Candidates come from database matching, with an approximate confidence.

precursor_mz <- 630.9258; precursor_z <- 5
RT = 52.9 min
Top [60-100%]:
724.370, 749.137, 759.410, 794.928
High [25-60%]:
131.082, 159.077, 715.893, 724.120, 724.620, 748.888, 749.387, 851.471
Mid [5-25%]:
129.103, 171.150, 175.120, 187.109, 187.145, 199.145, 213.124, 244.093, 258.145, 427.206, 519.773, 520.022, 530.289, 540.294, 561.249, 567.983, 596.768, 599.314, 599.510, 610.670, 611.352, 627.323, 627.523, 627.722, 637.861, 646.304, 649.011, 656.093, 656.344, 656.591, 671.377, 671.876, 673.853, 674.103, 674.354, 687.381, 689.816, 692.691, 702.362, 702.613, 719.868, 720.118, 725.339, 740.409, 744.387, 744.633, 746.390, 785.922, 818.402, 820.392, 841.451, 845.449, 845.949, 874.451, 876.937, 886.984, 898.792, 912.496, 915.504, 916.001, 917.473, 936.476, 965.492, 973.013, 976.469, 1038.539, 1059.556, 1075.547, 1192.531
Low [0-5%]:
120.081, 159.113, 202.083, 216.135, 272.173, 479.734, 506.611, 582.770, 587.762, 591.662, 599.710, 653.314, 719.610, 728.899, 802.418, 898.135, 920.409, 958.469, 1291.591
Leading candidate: SAVSNAGSKSSVMDGAIASGVSKFATLSLHDR - confident, 99%
Modified residues: none
Monoisotopic mass: 3149.5775 Da
Error: +4.8 ppm
Share of listed intensity explained: 49%
Neutral mass: 3149.593 Da
Assignments: Imm-F (120.081), a2 (131.082), b2 (159.077), internal-VS-28 (159.113), y1 (175.120), internal-VS (187.109), internal-SN (202.083), internal-SK (216.135), internal-DGA (244.093), b3 (258.145), y3 (427.206), b11-18^2 (479.734), y14^3 (506.611), y9^2 (530.289), y4 (540.294), y16^3 (567.983), y17^3 (591.662), y30^5 (599.314), y30^5 iso1 (599.510), y30^5 iso2 (599.710), y18^3 (610.670), y5 (627.323), precursor-17^5 (627.523), precursor-17^5 iso1 (627.722), y19^3 (649.011), y12^2 (687.381), b15^2 (689.816), y20^3 (692.691), y13^2 (715.893), b16^2 (725.339), y6 (740.409), y14^2 (759.410), y15-18^2 (785.922), y15^2 (794.928), y7 (841.451), y16^2 (851.471), y26^3 (874.451), y17^2 (886.984), y27^3 (898.135), y8 (912.496), y18^2 (915.504), y18^2 iso1 (916.001), b11-18 (958.469), y19^2 (973.013), b11 (976.469), y20^2 (1038.539), y9 (1059.556), b12 (1075.547)

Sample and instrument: Sample from Homo sapiens. Fragmented using HCD.